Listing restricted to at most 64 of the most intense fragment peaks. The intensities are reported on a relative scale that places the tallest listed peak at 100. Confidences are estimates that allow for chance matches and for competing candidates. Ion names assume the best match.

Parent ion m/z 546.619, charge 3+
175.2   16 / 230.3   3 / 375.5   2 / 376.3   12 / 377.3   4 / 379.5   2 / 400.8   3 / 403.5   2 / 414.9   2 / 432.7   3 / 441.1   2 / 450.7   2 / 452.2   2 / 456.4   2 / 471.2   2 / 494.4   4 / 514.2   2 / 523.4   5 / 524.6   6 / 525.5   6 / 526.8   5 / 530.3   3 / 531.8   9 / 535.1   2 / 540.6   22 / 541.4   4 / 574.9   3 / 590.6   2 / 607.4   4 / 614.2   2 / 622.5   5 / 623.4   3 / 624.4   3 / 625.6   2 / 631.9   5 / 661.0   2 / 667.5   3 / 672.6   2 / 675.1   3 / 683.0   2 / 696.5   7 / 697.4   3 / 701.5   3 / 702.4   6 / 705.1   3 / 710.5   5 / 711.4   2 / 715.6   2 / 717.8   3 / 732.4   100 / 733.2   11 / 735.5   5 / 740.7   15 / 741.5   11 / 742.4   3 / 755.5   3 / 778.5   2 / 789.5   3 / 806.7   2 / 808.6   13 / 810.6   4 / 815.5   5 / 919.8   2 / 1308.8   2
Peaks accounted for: y(1) at 175.2 | y(3)^2+ at 230.3 | b(2) at 494.4 | precursor-18^3+ at 540.6 | b(3) at 607.4 | b(10)^2+ at 732.4 | b(4) at 735.5 | b(5)-17 at 789.5 | y(6)-17 at 815.5
Peptide call: [TMT6plex]-TYLQALPYFDR and a sodium ion in place of a proton (+21.982 Da), position not fixed by the fragments [very likely, 90%]
Species: Mus musculus
Neutral mass: 1636.835 Da

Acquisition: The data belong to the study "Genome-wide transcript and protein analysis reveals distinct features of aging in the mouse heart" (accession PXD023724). The sample material stems from Mus musculus. Sample details: strain: Diversity Outbred; material: heart; mixed in run: 10 mice of ages 6, 12 and 18 months, both sexes. Digestion of the proteins employed trypsin. Mass spectrometer: Orbitrap Fusion. Fragmentation method: CID. Expect fragment mass errors of up to 0.5 m/z.